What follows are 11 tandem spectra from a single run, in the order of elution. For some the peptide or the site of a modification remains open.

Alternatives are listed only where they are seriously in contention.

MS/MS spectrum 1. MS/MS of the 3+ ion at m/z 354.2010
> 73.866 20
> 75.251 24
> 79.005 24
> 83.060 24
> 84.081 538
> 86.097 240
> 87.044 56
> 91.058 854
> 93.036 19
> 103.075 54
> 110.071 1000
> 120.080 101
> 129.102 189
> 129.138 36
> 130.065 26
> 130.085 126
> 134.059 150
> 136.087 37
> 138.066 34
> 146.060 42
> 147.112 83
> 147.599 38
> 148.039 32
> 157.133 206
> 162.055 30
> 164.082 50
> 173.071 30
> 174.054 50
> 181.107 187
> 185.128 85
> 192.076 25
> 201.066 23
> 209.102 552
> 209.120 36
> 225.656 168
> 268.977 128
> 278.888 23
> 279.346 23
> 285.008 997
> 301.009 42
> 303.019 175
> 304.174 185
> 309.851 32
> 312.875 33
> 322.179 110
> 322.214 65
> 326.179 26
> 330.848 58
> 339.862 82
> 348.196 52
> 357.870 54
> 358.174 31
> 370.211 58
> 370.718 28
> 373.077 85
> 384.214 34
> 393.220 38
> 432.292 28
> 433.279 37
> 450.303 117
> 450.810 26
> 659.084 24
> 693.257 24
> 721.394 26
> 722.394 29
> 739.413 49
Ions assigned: no ion series assigned
ID: not identified

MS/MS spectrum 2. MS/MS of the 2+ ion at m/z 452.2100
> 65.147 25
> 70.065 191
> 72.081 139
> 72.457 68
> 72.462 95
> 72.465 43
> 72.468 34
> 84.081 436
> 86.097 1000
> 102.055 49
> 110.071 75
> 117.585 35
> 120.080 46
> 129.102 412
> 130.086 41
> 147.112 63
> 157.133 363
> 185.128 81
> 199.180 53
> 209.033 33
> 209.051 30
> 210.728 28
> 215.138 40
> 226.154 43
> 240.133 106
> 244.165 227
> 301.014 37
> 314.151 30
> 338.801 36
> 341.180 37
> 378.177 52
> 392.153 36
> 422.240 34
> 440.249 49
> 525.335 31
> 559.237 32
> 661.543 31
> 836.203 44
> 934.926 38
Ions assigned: no ion series assigned
ID: no peptide assigned

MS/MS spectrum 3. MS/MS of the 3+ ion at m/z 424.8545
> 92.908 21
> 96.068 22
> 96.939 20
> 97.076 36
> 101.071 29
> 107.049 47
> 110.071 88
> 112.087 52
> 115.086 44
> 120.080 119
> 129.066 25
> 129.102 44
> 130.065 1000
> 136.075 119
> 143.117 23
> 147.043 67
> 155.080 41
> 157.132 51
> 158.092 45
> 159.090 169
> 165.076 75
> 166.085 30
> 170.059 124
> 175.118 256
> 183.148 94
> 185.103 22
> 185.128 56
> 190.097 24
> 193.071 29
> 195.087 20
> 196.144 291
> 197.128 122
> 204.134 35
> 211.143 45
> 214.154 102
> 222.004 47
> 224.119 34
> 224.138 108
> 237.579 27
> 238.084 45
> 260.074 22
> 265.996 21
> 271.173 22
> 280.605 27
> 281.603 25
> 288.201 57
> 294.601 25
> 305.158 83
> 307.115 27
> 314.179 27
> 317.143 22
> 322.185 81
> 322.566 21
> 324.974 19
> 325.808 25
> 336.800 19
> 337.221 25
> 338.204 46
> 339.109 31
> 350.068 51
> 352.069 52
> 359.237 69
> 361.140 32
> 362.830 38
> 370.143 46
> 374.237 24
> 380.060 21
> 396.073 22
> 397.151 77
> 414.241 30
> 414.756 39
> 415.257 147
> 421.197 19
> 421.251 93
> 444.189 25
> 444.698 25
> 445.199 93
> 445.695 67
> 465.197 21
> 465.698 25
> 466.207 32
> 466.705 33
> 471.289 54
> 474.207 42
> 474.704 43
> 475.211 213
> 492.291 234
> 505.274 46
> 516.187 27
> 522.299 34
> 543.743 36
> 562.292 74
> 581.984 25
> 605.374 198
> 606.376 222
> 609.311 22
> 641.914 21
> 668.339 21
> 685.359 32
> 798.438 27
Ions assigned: no ion series assigned
ID: no peptide assigned

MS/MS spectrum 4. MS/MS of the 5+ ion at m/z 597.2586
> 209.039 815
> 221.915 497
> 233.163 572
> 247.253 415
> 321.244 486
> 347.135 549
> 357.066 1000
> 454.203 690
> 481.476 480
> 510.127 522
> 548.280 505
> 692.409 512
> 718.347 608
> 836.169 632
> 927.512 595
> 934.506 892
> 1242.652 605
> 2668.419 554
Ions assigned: no ion series assigned
ID: none found

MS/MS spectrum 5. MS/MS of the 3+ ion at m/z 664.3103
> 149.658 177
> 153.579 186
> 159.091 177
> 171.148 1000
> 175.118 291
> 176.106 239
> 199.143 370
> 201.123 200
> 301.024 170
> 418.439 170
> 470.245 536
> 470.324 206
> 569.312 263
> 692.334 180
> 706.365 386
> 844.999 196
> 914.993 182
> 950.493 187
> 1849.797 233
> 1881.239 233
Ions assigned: no ion series assigned
ID: no confident match

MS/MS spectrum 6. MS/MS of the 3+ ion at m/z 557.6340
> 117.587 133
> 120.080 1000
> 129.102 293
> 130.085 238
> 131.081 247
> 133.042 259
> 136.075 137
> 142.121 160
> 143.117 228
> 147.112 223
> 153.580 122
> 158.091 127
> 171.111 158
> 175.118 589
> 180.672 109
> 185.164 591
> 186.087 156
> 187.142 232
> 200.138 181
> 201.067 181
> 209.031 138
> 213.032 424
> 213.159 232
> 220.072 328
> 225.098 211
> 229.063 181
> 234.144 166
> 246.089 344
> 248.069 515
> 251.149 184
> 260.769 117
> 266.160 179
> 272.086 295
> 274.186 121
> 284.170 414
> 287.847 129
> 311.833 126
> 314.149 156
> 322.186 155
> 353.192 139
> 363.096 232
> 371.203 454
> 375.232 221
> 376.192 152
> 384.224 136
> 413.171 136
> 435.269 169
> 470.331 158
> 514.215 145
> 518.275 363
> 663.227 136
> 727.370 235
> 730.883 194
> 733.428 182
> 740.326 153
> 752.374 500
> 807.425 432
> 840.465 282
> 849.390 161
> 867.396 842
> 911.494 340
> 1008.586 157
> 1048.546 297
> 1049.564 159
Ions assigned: y1 = 147.112, y2 = 234.144, y7 = 807.425, b2 = 246.089, b7^2+ = 376.192, b10 = 1048.546, y1-H2O = 129.102, y1-NH3 = 130.085, b2-NH3 = 229.063, imm F = 120.080
ID: MNIAALHLPSFELSK
Posterior probability: 0.70

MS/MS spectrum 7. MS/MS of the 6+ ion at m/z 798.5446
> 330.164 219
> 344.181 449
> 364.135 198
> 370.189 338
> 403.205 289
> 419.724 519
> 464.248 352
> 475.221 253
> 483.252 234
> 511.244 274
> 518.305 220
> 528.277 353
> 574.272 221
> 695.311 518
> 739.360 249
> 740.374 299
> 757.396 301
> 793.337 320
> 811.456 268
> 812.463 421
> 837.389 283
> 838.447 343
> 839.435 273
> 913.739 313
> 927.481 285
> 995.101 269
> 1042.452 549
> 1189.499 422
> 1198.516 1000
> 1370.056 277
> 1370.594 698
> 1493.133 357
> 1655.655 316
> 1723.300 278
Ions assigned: no ion series assigned
ID: none found

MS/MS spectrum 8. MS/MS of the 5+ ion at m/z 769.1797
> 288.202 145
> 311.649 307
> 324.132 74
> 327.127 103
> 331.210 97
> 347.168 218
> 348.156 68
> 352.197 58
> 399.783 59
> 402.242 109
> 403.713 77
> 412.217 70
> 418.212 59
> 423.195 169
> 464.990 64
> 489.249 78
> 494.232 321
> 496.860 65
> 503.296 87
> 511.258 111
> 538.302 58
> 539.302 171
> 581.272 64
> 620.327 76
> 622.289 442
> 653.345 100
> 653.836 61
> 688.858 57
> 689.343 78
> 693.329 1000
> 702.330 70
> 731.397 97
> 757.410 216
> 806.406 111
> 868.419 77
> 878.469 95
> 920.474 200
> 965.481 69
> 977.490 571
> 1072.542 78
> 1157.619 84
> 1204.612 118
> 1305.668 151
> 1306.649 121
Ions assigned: no ion series assigned
ID: no reliable match

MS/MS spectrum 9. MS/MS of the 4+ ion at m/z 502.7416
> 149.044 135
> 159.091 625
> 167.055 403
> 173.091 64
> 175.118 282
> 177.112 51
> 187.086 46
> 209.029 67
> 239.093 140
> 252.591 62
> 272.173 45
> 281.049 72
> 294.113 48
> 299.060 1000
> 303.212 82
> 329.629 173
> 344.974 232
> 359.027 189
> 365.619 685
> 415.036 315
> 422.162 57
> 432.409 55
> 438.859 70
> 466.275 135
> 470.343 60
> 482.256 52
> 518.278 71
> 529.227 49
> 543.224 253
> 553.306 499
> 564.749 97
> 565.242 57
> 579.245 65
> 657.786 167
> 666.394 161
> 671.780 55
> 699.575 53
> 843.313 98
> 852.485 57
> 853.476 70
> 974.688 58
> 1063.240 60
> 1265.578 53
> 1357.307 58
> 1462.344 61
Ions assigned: no ion series assigned
ID: no reliable match

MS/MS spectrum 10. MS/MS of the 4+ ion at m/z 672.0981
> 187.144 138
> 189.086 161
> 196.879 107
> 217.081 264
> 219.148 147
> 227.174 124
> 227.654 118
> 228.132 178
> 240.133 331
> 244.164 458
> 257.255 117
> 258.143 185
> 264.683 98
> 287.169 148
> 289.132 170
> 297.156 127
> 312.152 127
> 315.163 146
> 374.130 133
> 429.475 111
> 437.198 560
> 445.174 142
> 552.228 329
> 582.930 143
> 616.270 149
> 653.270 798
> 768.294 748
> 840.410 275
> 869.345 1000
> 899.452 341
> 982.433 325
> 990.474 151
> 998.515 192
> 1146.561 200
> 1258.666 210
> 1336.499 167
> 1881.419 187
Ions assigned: no ion series assigned
ID: no confident match

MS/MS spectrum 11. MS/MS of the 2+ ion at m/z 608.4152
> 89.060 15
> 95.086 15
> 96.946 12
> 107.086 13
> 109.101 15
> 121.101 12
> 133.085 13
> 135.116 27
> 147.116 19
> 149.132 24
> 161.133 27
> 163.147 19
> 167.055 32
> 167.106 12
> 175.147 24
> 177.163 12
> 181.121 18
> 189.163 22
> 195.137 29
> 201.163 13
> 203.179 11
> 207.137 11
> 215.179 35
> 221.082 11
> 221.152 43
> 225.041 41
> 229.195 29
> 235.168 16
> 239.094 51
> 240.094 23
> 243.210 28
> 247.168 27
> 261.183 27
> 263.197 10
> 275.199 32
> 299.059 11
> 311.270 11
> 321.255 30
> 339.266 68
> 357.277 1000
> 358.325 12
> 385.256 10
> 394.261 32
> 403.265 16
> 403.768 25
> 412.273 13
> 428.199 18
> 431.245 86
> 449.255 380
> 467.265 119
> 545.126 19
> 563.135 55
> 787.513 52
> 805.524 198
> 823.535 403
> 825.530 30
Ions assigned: no ion series assigned
ID: unidentified

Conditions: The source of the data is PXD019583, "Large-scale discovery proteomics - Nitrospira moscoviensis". Species of origin: Nitrospira moscoviensis. Deep discovery proteomics of the nitrite-oxidizing bacterium Nitrospira moscoviensis grown on nitrite in a membrane bioreactor, to confirm expression of a genome-scale metabolic model. A soluble/whole-cell protein digest was split into 8 high pH reversed-phase fractions, and a membrane protein fraction was digested with five protease schemes; each was injected in duplicate. Conditions of this sample: run type: fraction series; strain: M-1; genome: NZ_CP011801.1; material: cells; medium: NOB mineral salts medium with nitrite; setting: membrane bioreactor, steady state; extract: soluble protein fraction, high pH reversed-phase fractionated; fraction: high pH fraction 7. Digestion of the proteins employed trypsin. Instrument used: Q Exactive.